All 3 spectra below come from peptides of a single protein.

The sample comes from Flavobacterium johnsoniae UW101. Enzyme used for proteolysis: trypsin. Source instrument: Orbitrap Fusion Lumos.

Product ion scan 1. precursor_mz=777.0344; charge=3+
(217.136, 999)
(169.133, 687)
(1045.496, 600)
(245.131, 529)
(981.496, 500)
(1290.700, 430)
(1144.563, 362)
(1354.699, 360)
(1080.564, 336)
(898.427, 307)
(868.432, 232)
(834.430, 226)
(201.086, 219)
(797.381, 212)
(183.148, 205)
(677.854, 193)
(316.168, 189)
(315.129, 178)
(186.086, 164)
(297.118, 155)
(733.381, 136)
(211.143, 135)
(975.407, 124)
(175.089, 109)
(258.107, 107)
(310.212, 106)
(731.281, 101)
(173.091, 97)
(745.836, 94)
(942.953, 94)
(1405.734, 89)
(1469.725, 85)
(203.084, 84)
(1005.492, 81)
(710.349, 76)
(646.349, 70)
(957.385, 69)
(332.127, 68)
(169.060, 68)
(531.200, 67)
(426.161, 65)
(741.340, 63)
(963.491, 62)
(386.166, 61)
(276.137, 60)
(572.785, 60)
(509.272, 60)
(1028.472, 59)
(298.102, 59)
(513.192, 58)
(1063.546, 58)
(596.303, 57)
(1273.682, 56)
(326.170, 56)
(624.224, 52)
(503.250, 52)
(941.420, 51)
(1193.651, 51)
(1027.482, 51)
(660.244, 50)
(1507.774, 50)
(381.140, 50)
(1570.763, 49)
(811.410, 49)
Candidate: IMAEGQETDPIVFTSNSSM[Oxidation]KK (almost certain)
Marked peaks: 173.091 is int AE-CO, 175.089 is int MA-CO, 183.148 is int PI-CO, 186.086 is int GQ, 201.086 is int AE, 203.084 is int MA, 211.143 is int PI, 217.136 is a2, 245.131 is b2, 258.107 is int QE, 276.137 is int M[Oxidation]K, 297.118 is int EGQ-H2O, 310.212 is int PIV, 315.129 is int EGQ, 316.168 is b3, 326.170 is int DPI, 332.127 is int MAE, 386.166 is int AEGQ, 509.272 is y4, 572.785 is y10²⁺, 596.303 is y5, 646.349 is y6-CH4SO, 677.854 is y12²⁺, 710.349 is y6, 733.381 is y7-CH4SO, 797.381 is y7, 834.430 is y8-CH4SO, 898.427 is y8, 942.953 is y17²⁺, 975.407 is b9, 981.496 is y9-CH4SO, 1027.482 is y9-H2O, 1028.472 is y9-NH3, 1045.496 is y9, 1080.564 is y10-CH4SO, 1144.563 is y10, 1193.651 is y11-CH4SO, 1290.700 is y12-CH4SO, 1354.699 is y12, 1405.734 is y13-CH4SO, 1469.725 is y13, 1570.763 is y14

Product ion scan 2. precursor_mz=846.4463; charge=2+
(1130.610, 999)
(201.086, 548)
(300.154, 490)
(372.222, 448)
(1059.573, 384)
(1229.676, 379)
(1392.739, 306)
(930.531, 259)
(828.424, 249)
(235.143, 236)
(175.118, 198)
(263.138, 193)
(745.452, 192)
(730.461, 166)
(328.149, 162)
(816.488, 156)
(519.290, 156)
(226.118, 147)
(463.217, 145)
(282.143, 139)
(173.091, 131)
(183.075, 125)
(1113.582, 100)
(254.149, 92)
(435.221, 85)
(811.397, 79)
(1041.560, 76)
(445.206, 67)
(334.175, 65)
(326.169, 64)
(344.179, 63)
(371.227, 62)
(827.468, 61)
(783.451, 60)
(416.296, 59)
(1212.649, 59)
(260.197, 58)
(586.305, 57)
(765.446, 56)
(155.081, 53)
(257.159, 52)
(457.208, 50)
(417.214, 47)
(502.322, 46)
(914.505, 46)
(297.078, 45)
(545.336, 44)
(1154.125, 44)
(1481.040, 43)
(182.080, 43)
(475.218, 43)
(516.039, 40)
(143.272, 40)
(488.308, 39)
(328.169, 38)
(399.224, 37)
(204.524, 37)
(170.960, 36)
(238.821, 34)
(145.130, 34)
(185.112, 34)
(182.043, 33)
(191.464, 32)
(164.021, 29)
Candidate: EAVYVAENASLELKR (almost certain)
Marked peaks: 173.091 is a2, 175.118 is y1, 183.075 is b2-H2O, 201.086 is b2, 235.143 is int VY-CO, 263.138 is int VY, 282.143 is b3-H2O, 300.154 is b3, 334.175 is int AVY, 371.227 is int ELK, 416.296 is y3, 435.221 is a4, 445.206 is b4-H2O, 463.217 is b4, 545.336 is y4, 745.452 is y6, 816.488 is y7, 930.531 is y8, 1041.560 is y9-H2O, 1059.573 is y9, 1113.582 is y10-NH3, 1130.610 is y10, 1212.649 is y11-NH3, 1229.676 is y11, 1392.739 is y12

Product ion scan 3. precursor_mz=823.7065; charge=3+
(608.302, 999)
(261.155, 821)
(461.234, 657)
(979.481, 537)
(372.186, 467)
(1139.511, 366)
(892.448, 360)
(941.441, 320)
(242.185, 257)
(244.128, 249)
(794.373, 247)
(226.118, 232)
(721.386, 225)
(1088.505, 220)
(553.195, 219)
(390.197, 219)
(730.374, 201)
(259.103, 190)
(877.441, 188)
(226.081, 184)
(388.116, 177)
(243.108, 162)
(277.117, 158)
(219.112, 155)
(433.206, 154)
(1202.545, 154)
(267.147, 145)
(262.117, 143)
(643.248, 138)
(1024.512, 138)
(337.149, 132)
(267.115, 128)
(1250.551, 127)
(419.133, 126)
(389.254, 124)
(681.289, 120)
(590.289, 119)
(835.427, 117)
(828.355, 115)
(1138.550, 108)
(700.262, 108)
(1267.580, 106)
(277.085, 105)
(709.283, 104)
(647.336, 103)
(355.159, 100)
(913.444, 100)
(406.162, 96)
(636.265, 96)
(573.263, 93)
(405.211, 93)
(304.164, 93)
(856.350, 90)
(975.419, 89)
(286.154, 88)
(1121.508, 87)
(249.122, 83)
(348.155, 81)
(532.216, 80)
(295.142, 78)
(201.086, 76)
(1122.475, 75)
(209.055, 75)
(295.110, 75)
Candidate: IKFEEM[Oxidation]FFNQC[Carbamidomethyl]SGNIFAENK (almost certain)
Marked peaks: 201.086 is int AE, 219.112 is int FA, 242.185 is b2, 243.108 is int NQ, 244.128 is y2-NH3, 249.122 is int FE-CO, 259.103 is int SGN, 261.155 is y2, 262.117 is int FN, 267.115 is int M[Oxidation]F-CO, 267.147 is int FF-CO, 277.085 is int EM[Oxidation], 277.117 is int FE, 295.110 is int M[Oxidation]F, 295.142 is int FF, 348.155 is int FAE, 372.186 is y3-H2O, 389.254 is b3, 390.197 is y3, 405.211 is int KFE, 406.162 is int FEE, 419.133 is int C[Carbamidomethyl]SGN, 461.234 is y4, 553.195 is int FEEM[Oxidation], 590.289 is y5-H2O, 608.302 is y5, 647.336 is b5, 721.386 is y6, 730.374 is b6-CH4SO, 794.373 is b6, 835.427 is y7, 877.441 is b7-CH4SO, 892.448 is y8, 913.444 is a7, 941.441 is b7, 979.481 is y9, 1024.512 is b8-CH4SO, 1088.505 is b8, 1121.508 is y10-H2O, 1122.475 is y10-NH3, 1138.550 is b9-CH4SO, 1139.511 is y10, 1202.545 is b9, 1250.551 is y11-NH3, 1267.580 is y11

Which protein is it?
T9SS C-terminal target domain-containing protein (Fjoh_3194, A5FF07).

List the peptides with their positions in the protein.
IMAEGQETDPIVFTSNSSMKK (108-128), EAVYVAENASLELKR (318-332), IKFEEMFFNQCSGNIFAENK (358-377).

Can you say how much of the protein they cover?
56 of 429 residues, which is 13%.